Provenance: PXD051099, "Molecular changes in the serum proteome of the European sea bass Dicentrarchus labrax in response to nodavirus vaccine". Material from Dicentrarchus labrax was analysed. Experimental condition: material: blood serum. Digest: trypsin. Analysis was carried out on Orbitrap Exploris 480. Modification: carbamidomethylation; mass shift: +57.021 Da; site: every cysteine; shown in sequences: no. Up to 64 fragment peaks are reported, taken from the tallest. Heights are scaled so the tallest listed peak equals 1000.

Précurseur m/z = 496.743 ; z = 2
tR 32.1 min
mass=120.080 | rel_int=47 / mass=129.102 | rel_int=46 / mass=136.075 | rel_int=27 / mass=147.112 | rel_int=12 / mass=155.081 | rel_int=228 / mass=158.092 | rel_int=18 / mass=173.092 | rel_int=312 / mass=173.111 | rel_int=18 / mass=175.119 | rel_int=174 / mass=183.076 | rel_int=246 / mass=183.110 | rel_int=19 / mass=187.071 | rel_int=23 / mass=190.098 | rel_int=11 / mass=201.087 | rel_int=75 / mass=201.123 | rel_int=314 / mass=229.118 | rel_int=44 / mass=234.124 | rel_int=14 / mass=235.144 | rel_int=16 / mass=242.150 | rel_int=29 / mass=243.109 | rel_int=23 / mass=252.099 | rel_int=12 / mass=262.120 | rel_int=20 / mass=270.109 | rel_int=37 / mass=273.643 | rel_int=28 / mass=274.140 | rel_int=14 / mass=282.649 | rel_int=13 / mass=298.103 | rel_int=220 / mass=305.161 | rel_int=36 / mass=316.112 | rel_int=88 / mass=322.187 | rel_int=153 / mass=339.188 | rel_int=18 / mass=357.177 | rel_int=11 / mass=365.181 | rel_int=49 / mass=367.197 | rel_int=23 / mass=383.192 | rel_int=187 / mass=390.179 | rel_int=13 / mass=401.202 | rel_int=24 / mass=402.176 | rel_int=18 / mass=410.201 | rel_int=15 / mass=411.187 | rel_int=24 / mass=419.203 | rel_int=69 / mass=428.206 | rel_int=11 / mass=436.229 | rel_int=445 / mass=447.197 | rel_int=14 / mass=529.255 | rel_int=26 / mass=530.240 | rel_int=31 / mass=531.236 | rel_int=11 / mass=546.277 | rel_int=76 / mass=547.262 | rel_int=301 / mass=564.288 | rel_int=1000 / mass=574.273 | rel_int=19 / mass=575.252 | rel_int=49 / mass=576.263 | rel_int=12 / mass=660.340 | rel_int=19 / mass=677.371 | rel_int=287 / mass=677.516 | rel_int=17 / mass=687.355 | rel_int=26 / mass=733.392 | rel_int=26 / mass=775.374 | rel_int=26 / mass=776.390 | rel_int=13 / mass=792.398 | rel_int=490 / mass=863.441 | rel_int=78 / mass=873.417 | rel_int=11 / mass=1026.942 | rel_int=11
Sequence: EADIQNFR - secure
Modifications: none
Elemental formula: C42H65N13O15
Calculated monoisotopic mass: 991.4723 Da
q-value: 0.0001
Protein: Apolipoprotein M (apom, A0A8C4ENL3)
Location: 53-60
Annotation:
mass=120.080 | rel_int=47 | ann=imm F / mass=129.102 | rel_int=46 | ann=none / mass=136.075 | rel_int=27 | ann=none / mass=147.112 | rel_int=12 | ann=none / mass=155.081 | rel_int=228 | ann=none / mass=158.092 | rel_int=18 | ann=y1-17 / mass=173.092 | rel_int=312 | ann=a2 / mass=173.111 | rel_int=18 | ann=none / mass=175.119 | rel_int=174 | ann=y1 / mass=183.076 | rel_int=246 | ann=b2-18 / mass=183.110 | rel_int=19 | ann=none / mass=187.071 | rel_int=23 | ann=int AD / mass=190.098 | rel_int=11 | ann=none / mass=201.087 | rel_int=75 | ann=b2 / mass=201.123 | rel_int=314 | ann=int DI-28 / mass=229.118 | rel_int=44 | ann=int DI / mass=234.124 | rel_int=14 | ann=int NF-28 / mass=235.144 | rel_int=16 | ann=none / mass=242.150 | rel_int=29 | ann=int IQ / mass=243.109 | rel_int=23 | ann=int QN / mass=252.099 | rel_int=12 | ann=none / mass=262.120 | rel_int=20 | ann=int NF / mass=270.109 | rel_int=37 | ann=none / mass=273.643 | rel_int=28 | ann=none / mass=274.140 | rel_int=14 | ann=none / mass=282.649 | rel_int=13 | ann=y4^2+ / mass=298.103 | rel_int=220 | ann=b3-18 / mass=305.161 | rel_int=36 | ann=y2-17 / mass=316.112 | rel_int=88 | ann=b3 / mass=322.187 | rel_int=153 | ann=y2 / mass=339.188 | rel_int=18 | ann=y5^2+ / mass=357.177 | rel_int=11 | ann=int DIQ / mass=365.181 | rel_int=49 | ann=none / mass=367.197 | rel_int=23 | ann=none / mass=383.192 | rel_int=187 | ann=none / mass=390.179 | rel_int=13 | ann=int QNF / mass=401.202 | rel_int=24 | ann=none / mass=402.176 | rel_int=18 | ann=none / mass=410.201 | rel_int=15 | ann=none / mass=411.187 | rel_int=24 | ann=b4-18 / mass=419.203 | rel_int=69 | ann=y3-17 / mass=428.206 | rel_int=11 | ann=none / mass=436.229 | rel_int=445 | ann=y3 / mass=447.197 | rel_int=14 | ann=none / mass=529.255 | rel_int=26 | ann=none / mass=530.240 | rel_int=31 | ann=none / mass=531.236 | rel_int=11 | ann=none / mass=546.277 | rel_int=76 | ann=y4-18 / mass=547.262 | rel_int=301 | ann=y4-17 / mass=564.288 | rel_int=1000 | ann=y4 / mass=574.273 | rel_int=19 | ann=none / mass=575.252 | rel_int=49 | ann=none / mass=576.263 | rel_int=12 | ann=none / mass=660.340 | rel_int=19 | ann=y5-17 / mass=677.371 | rel_int=287 | ann=y5 / mass=677.516 | rel_int=17 | ann=none / mass=687.355 | rel_int=26 | ann=none / mass=733.392 | rel_int=26 | ann=none / mass=775.374 | rel_int=26 | ann=y6-17 / mass=776.390 | rel_int=13 | ann=none / mass=792.398 | rel_int=490 | ann=y6 / mass=863.441 | rel_int=78 | ann=y7 / mass=873.417 | rel_int=11 | ann=none / mass=1026.942 | rel_int=11 | ann=none